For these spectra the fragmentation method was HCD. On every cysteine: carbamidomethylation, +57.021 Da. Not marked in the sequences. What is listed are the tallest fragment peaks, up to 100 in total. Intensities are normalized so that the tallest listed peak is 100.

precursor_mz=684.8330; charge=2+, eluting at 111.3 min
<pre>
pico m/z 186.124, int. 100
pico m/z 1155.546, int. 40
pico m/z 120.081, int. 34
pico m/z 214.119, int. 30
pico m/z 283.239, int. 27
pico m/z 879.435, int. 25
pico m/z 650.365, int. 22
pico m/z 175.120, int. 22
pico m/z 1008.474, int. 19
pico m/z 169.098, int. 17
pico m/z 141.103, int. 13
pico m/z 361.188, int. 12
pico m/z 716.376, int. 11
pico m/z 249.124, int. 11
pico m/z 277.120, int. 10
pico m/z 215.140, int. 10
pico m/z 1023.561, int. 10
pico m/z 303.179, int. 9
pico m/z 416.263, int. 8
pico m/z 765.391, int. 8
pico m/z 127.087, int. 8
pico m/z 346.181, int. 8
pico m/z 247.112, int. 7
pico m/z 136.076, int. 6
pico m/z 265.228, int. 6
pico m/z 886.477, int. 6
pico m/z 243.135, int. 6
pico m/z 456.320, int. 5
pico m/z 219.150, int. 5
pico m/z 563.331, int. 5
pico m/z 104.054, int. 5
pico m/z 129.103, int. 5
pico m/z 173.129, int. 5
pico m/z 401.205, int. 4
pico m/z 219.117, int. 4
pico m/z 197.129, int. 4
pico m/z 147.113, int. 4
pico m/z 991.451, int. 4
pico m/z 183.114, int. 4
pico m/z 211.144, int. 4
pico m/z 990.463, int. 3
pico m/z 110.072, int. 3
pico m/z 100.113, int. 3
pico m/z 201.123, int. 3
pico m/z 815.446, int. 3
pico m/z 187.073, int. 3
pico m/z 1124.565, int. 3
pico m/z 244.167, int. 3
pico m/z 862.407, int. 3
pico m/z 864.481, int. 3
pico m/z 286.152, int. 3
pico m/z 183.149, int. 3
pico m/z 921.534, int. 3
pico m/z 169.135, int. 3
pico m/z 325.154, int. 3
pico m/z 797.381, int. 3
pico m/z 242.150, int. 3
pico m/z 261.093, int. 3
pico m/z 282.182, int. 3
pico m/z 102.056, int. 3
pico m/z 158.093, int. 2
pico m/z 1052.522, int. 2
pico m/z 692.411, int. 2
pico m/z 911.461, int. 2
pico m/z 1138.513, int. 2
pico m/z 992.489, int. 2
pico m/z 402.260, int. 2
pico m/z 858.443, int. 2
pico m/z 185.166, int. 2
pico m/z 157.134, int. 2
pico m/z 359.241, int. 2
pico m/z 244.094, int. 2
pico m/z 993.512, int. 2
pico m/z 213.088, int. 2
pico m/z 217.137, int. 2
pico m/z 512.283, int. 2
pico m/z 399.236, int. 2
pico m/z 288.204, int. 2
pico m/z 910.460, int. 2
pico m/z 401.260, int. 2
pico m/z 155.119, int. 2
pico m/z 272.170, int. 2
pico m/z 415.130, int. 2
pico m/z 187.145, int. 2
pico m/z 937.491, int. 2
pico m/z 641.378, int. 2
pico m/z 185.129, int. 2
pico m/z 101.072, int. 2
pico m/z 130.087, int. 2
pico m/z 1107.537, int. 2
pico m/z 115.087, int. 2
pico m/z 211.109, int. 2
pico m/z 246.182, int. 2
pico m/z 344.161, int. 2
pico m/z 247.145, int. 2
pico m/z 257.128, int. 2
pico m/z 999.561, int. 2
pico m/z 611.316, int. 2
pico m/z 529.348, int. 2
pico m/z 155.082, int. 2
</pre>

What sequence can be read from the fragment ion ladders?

The precursor at m/z 684.8330 with charge 2+ has a neutral mass of 1367.651 Da.

Here is the y series, read from the C-terminus and starting from water plus a proton (19.018):
y1 175.120: +156.102 = R
y2 303.179: +128.059 = Q
y3 416.263: +113.084 = L/I
y4 563.331: +147.068 = F
y5 650.365: +87.034 = S
y6 765.391: +115.026 = D
y7 879.435: +114.044 = N
y8 1008.474: +129.039 = E
y9 1155.546: +147.072 = F
Mass difference, last y ion to MH+: 213.11 = a gap that fits G + R, or N + V (order open)

Take a proton (1.007) as the start and read the b series from the N-terminus:
b2 214.119: +213.112 = a gap that fits G + R, or N + V (order open)
b3 361.188: +147.069 = F

Reading, N- to C-terminus: [gap 213.112]FENDSFLQR (unresolved stretches are given as masses). L stands for leucine or isoleucine, which have the same mass.

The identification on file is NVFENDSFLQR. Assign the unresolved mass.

NV weighs 213.111, for the gap of 213.112.
Its calculated mass is 1367.647 Da, and the precursor gives 1367.651.

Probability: 99%
Ions assigned: imm Q = 101.072, imm E = 102.056, imm F = 120.081, y1-NH3+ = 158.093, y1+ = 175.120, a2+ = 186.124, b2+ = 214.119, internal VF-CO = 219.150, internal LQ = 242.150, internal EN = 244.094, internal VF = 247.145, internal FE-CO = 249.124, internal FE = 277.120, y2-NH3+ = 286.152, y2+ = 303.179, b3-NH3+ = 344.161, b3+ = 361.188, y3-NH3+ = 399.236, y3+ = 416.263, y4+ = 563.331, y5+ = 650.365, y6+ = 765.391, y7-NH3+ = 862.407, y7+ = 879.435, y8-H2O+ = 990.463, y8-NH3+ = 991.451, y8+ = 1008.474, y9-NH3+ = 1138.513, y9+ = 1155.546